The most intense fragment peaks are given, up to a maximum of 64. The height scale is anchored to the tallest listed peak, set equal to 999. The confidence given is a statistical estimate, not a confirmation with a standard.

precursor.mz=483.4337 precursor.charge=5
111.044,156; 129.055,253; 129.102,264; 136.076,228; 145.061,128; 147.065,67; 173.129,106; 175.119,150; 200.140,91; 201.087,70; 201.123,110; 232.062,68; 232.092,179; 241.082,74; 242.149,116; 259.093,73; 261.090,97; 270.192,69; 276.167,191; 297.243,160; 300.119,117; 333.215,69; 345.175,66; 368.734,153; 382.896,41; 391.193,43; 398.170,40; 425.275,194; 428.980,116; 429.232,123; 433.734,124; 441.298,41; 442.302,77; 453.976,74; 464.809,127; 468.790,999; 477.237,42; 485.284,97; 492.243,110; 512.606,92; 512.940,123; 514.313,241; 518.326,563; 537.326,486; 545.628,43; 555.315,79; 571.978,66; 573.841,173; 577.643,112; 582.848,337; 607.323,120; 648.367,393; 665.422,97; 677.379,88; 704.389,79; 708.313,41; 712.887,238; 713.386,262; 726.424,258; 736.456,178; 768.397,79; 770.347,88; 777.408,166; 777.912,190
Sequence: SGSPSDNSGAEEMEVSLAKPKHR
P(correct): 0.99
Alternatives: n/a
Elemental formula: C98H161N31O38S | Calculated monoisotopic mass: 2412.1340 Da | Precursor error: -0.8 ppm | Intensity explained: 60% | Protein's organism: Homo sapiens | Observed mass: 2412.132 Da
Explained peaks: b2 145.061, int(SL-CO) 173.129, y1 175.119, int(AK) 200.140, int(AE) 201.087, int(SL) 201.123, b3 232.092, int(EE-H2O) 241.082, int(EE) 259.093, int(EM) 261.090, int(PSD) 300.119, y5 2+ 333.215, y6 2+ 368.734, b5-H2O 398.170, y7 2+ 425.275, int(EVSL) 429.232, y8 2+ 468.790, y9 2+ 518.326, y4 537.326, y10-H2O 2+ 573.841, y10 2+ 582.848, y11 2+ 648.367, y5 665.422, y12 2+ 712.887, y12 2+ isotope 713.386, y6 736.456, y13-H2O 2+ 768.397, y13 2+ 777.408, y13 2+ isotope 777.912

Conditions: Derived from Homo sapiens. Digestion protease: trypsin. Fragmentation technique: HCD.